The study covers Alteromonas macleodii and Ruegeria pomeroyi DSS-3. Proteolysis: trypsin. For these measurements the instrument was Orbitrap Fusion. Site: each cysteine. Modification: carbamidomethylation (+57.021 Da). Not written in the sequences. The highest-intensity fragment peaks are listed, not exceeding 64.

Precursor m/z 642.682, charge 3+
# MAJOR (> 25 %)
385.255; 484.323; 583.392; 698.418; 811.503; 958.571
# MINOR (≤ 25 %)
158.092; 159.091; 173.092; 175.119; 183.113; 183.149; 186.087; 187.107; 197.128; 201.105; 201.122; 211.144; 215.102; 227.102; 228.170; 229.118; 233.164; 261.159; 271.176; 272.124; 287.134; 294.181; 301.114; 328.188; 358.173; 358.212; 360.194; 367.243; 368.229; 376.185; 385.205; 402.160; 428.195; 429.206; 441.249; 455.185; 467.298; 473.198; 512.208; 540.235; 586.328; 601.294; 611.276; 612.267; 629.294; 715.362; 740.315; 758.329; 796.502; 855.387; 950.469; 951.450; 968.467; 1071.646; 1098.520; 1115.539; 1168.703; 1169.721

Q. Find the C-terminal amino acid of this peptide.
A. Arginine (R).

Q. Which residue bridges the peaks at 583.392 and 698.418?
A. gap=115.026; residue=aspartate (D); residue mass=115.027

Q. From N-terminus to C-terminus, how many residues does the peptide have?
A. Residues: 18.

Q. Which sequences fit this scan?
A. ATGQDGVEPLFLDVVPIR (prob. 99%)

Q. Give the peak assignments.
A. 158.092 (y1-NH3), 173.092 (b2), 175.119 (y1), 183.149 (int. PL-CO), 186.087 (int. GQ), 187.107 (int. DV-CO), 197.128 (int. VP), 201.122 (int. VE-CO), 211.144 (int. PL), 215.102 (int. DV), 227.102 (int. EP), 229.118 (int. VE), 233.164 (int. LF-CO), 261.159 (int. LF), 271.176 (y2-NH3), 272.124 (int. DGV), 287.134 (int. TGQ), 301.114 (int. GQD), 328.188 (int. LDV), 358.173 (b4), 358.212 (int. PLF), 367.243 (y3-H2O), 368.229 (y3-NH3), 376.185 (int. FLD), 385.255 (y3), 402.160 (int. TGQD), 455.185 (b5-H2O), 467.298 (y4-NH3), 473.198 (b5), 484.323 (y4), 512.208 (b6-H2O), 583.392 (y5), 601.294 (a7), 611.276 (b7-H2O), 612.267 (b7-NH3), 629.294 (b7), 698.418 (y6), 740.315 (b8-H2O), 758.329 (b8), 811.503 (y7), 855.387 (b9), 958.571 (y8), 968.467 (b10), 1071.646 (y9), 1115.539 (b11), 1168.703 (y10)